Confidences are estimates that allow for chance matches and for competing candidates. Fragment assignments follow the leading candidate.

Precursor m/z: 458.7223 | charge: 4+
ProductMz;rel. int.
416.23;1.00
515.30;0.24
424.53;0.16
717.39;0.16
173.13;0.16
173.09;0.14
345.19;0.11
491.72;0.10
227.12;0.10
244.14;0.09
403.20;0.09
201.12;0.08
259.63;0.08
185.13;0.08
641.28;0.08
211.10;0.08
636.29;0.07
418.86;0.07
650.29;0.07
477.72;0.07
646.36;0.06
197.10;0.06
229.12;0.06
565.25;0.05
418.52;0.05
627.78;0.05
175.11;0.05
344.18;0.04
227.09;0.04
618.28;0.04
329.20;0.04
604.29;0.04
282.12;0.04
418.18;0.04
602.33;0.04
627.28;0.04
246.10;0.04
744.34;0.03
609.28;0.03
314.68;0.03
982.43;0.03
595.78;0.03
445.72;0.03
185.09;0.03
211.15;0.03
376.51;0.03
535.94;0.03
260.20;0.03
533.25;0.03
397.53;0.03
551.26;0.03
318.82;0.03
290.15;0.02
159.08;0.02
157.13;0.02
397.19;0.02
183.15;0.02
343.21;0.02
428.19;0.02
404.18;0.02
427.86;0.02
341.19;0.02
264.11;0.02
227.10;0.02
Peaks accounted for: 173.09: y2 +PG, 329.20: y3 +R, 416.23: y4 +S, 515.30: y5 +V, 602.33: y6 +S, 282.12: b3 +GSH, 418.18: b7 2+, 982.43: b8 +F, 491.72: b8 2+, 565.25: b9 2+ +F, 264.11: b3-H2O, 650.29: b11-H2O 2+, 244.14: internal-SR, 343.21: internal-VSR
Best match: GSHSM[Oxidation]RYFFTSVSRPG, secure
Elemental formula: C80H118N24O24S | Monoisotopic mass: 1830.8472 Da | Mass error: +7.1 ppm | Explained intensity: 43% | Cleavages seen: 9 of 15 | Species: Homo sapiens | Observed mass: 1830.860 Da | Stretches of unproven order: G1-H3, S4-Y7, P15-G16

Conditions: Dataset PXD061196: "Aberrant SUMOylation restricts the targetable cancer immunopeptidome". Sample species: Homo sapiens. Cells lysed in 1% CHAPS; HLA-A/B/C complexes immunopurified with W6/32 antibody, peptides eluted with 1% TFA, C18 desalted; nano-LC-MS/MS data-dependent acquisition on Orbitrap, unspecific Byonic search with netMHCpan binding assignment. Recorded for this sample: strain: Karpas-1106P; material: cells (cell line); health: primary mediastinal large B-cell lymphoma; extract: HLA class-I bound peptides (W6/32 immunopurification). Enzyme: none (no digestion step). Run on Q Exactive, fragmented with HCD.